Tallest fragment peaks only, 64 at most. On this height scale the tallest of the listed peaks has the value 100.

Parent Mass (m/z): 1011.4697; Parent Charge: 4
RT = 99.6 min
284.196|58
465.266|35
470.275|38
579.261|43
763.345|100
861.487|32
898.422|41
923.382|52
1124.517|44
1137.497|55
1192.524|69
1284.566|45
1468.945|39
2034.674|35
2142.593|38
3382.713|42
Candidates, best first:
  GLIWWMNHMASHPVLAQC[Carbamidomethyl]DVFQHFLTC[Carbamidomethyl]PSSTDEK	60%
Peak annotations:
284.196|58 b3
465.266|35 ?
470.275|38 b4
579.261|43 y5
763.345|100 y7
861.487|32 ?
898.422|41 y15²⁺
923.382|52 y8
1124.517|44 b19²⁺
1137.497|55 y10
1192.524|69 ?
1284.566|45 y11
1468.945|39 ?
2034.674|35 ?
2142.593|38 ?
3382.713|42 ?

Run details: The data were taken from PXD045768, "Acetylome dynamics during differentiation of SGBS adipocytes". The analysed material came from Homo sapiens. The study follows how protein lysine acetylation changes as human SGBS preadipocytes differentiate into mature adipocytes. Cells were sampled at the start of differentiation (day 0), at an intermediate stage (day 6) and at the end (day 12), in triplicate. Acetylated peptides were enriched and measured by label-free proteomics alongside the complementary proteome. Sample details: strain: SGBS; material: differentiating adipocytes (cells); treatment: adipogenic differentiation; extract: acetyl-lysine immunoaffinity enriched peptides. Digestion protease: trypsin. What were the spectra measured on? Q Exactive HF.